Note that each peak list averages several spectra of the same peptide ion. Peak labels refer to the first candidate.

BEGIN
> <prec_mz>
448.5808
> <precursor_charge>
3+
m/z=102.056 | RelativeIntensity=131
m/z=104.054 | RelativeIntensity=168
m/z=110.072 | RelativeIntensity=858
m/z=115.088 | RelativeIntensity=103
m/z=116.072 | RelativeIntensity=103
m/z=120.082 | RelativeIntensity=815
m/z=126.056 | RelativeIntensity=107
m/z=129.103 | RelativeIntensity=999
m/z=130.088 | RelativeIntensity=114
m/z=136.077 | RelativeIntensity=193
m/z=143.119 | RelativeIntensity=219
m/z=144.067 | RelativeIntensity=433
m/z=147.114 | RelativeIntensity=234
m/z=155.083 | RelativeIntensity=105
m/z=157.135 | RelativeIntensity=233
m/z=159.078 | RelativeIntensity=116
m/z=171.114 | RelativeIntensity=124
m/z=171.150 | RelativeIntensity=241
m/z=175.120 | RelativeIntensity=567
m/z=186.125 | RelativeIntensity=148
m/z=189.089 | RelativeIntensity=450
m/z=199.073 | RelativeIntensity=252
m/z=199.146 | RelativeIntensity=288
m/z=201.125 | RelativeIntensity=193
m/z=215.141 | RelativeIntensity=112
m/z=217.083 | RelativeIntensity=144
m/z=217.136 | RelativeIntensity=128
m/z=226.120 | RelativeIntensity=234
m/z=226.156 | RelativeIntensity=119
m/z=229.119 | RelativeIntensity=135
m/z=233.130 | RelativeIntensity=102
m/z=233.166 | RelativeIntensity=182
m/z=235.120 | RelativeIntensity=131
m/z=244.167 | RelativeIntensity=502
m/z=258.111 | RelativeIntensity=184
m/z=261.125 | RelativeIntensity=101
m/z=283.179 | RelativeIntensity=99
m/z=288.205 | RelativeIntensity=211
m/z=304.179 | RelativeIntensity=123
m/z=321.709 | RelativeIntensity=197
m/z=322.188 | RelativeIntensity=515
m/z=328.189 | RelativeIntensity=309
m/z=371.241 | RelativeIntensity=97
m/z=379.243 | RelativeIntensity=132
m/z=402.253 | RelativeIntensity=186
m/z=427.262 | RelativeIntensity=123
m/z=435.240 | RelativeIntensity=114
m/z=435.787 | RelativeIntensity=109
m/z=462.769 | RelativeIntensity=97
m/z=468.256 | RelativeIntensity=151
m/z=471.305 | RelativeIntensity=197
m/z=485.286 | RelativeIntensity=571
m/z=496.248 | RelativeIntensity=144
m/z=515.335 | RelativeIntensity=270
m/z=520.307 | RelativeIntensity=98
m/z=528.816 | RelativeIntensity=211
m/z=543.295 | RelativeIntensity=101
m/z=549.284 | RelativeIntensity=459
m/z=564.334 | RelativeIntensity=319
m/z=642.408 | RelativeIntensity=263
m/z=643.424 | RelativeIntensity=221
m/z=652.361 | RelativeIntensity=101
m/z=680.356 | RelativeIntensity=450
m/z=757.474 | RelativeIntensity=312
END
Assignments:
175.120 → y1+ +R
288.205 → y2+ +L
402.253 → y3+ +N
515.335 → y4+ +L
643.424 → y5+ +K
757.474 → y6+ +N
379.243 → y6++
435.787 → y7++ +L
471.305 → y8++ +A
528.816 → y9++ +D
564.334 → y10++ +A
217.083 → b2+ +DT
520.307 → y9-NH3++
199.073 → b2-H2O+
189.089 → a2+
258.111 → int ADA
Possible identities: {"DTADALNKLNLR": 0.99}
Modifications: none; Calculated monoisotopic mass: 1342.7205 Da; Share of listed intensity explained: 25%; Protein match: ATP-dependent RNA helicase HrpA (hrpA, P43329); Residues: 305-316; Taxon: Escherichia coli; Residues whose order the peaks leave open: D1-T2

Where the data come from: The sample is from Escherichia coli. Spectra were acquired by HCD fragmentation.